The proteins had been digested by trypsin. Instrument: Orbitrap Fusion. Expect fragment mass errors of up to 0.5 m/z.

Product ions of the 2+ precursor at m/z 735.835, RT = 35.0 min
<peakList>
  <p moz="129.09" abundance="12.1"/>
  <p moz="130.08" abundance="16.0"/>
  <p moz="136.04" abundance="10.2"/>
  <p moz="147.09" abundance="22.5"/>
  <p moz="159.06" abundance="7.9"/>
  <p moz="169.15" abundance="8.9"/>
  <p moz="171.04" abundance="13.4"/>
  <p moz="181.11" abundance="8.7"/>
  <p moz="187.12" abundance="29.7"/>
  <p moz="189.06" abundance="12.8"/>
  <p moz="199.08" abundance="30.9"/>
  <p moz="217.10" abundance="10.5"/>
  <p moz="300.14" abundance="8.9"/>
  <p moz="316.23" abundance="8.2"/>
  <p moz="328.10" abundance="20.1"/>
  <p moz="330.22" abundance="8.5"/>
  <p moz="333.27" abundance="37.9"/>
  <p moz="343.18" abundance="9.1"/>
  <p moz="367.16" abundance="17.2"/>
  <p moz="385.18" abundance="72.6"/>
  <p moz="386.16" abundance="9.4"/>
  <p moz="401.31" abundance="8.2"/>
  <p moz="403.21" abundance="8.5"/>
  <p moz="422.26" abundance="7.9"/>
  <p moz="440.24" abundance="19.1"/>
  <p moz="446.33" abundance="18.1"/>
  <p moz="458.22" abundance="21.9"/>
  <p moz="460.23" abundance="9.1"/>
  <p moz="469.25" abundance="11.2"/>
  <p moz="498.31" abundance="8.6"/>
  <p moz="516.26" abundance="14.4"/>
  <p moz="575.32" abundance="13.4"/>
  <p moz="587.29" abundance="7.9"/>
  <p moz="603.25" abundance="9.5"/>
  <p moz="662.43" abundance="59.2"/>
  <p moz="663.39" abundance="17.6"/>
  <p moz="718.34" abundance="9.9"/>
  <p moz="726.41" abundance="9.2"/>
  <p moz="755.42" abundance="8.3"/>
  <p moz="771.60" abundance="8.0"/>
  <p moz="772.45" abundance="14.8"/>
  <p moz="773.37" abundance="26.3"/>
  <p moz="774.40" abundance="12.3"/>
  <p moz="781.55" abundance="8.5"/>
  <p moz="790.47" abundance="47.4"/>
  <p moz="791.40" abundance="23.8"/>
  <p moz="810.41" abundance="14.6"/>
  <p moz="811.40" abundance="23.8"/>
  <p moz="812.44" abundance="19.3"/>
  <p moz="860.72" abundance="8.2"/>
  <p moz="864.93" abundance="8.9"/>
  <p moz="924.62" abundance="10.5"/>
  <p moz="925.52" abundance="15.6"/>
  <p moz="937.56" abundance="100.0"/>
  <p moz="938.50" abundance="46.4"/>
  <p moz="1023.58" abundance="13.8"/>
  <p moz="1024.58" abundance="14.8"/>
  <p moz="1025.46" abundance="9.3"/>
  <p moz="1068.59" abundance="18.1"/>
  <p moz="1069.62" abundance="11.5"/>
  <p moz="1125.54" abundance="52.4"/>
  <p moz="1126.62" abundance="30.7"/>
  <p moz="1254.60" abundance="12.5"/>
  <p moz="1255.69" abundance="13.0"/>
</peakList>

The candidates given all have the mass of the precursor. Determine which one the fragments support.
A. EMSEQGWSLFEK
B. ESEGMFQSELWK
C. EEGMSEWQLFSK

It's B: ESEGMFQSELWK. Per candidate, the matched b and y ions number 2 for A, 14 for B and 6 for C.

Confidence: 99%
Fragment matches:
* 129.09 = y1-H2O
* 147.09 = y1
* 159.06 = imm(W)
* 189.06 = a2
* 199.08 = b2-H2O
* 217.10 = b2
* 316.23 = y2-NH3
* 328.10 = b3-H2O
* 333.27 = y2
* 385.18 = b4-H2O
* 386.16 = b4-H2O iso1
* 403.21 = b4
* 446.33 = y3
* 516.26 = b5-H2O
* 575.32 = y4
* 662.43 = y5
* 663.39 = y5 iso1
* 772.45 = y6-H2O
* 790.47 = y6
* 937.56 = y7
* 938.50 = y7 iso1
* 1068.59 = y8
* 1069.62 = y8 iso1
* 1125.54 = y9
* 1126.62 = y9 iso1
* 1254.60 = y10